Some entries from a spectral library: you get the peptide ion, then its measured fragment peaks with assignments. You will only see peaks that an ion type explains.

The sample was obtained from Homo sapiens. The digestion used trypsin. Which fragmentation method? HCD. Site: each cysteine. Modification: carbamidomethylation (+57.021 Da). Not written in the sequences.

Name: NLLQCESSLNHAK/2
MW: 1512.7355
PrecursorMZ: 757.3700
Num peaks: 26
101.07 104 imm(Q)
110.07 358 imm(H)
129.10 227 y1-H2O
130.09 65 y1-NH3
147.11 69 y1
200.14 999 a2
211.11 43 b2-NH3
218.15 159 y2
228.13 679 b2
242.15 94 internal-LQ
341.22 449 b3
355.21 108 y3
469.25 98 y4
578.27 87 y10-H2O++
578.76 90 y10-NH3++
643.81 75 y11++
669.37 85 y6
740.34 52 b6-H2O
885.44 185 y8
1028.45 65 y9-NH3
1045.47 459 y9
1156.50 243 y10-NH3
1173.53 170 y10
1269.59 73 y11-NH3
1286.61 76 y11
1287.60 91 y11 13C
Confidence: 90%